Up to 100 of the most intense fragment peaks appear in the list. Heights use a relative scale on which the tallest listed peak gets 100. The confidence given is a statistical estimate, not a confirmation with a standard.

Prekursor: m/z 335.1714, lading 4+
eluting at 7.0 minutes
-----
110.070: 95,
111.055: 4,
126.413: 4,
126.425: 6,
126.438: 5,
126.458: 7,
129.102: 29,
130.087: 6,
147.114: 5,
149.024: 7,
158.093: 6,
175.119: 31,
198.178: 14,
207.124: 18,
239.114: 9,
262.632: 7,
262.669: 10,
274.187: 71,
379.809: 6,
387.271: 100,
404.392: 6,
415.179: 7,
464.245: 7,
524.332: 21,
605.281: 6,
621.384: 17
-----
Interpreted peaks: 175.119 -> y1; 274.187 -> y2; 387.271 -> y3; 524.332 -> y4; 262.669 -> y4²⁺; 621.384 -> y5; 158.093 -> y1-NH3; 239.114 -> internal TH; 110.070 -> imm. H
Best candidate: M(+15.99)ETTHTPHLVR (prob. 99%)
Calculated mass: 1336.6558 Da
Explained intensity: 72%
Bonds covered: 5 of 10
Source protein: Pre-mRNA-processing factor 39 (SMACR_04574, A0A8S9A5R6)
Protein positions: 120-130
Observed mass: 1336.656 Da
Order not shown by the fragments: M1-T6

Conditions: Organism(s): Sordaria macrospora. Experimental condition: strain: R19027 (wild type); genotype: wild type; genome: PRJNA391581; material: mycelium; time: 7 days; medium: BMM liquid medium; method: trypsin digestion, pH 8. The sample was digested using trypsin.